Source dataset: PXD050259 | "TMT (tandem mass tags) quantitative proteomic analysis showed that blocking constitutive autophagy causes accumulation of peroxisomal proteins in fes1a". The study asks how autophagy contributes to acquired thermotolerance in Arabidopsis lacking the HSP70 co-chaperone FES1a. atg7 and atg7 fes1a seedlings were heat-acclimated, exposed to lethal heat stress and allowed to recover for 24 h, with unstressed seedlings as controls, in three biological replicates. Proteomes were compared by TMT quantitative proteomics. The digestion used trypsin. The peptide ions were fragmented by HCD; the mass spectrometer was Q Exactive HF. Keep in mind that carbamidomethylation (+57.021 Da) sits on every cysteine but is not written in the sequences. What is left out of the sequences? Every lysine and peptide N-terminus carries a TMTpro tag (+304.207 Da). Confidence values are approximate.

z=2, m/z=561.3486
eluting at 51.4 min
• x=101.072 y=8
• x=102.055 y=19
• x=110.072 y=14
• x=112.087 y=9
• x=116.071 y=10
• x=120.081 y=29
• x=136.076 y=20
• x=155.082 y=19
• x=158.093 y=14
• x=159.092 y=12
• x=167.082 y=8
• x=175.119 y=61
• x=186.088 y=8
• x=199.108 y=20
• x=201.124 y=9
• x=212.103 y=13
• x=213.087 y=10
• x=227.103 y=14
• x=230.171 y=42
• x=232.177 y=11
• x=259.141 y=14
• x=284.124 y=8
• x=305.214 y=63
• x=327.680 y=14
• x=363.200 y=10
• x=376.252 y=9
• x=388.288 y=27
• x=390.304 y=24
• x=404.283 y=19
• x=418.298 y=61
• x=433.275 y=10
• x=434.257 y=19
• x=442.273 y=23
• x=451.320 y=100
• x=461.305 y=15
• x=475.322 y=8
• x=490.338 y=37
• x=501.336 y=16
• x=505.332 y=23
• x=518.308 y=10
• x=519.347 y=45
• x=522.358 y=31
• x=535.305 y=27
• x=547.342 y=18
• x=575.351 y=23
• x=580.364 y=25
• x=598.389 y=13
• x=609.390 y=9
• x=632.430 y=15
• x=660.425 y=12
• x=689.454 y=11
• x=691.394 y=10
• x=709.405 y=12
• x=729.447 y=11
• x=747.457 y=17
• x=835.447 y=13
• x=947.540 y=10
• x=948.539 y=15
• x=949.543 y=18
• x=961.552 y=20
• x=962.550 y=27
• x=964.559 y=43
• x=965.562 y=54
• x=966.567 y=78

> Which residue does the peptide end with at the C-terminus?
That is arginine (R).

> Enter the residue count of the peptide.
7 residues.

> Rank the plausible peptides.
1. IELSVTR - 0.95

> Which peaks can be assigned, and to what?
- whole tag, 305.214
- b1, 418.298
- y1, 175.119
- a2, 519.347
- a1, 390.304
- y5, 575.351
- imm E, 102.055
- b2, 547.342
- b4, 747.457
- a3, 632.430
- y1-17, 158.093
- y2-17, 259.141
- b3, 660.425
- b4-18, 729.447
- imm R-17, 112.087

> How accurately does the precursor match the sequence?
m/z (calc) = 561.3461; error = +4.4 ppm.

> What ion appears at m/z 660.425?
Peak at m/z 660.425, assigned b3: the first 3 residues (IEL), charge 1+.

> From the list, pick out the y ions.
y1 and y5.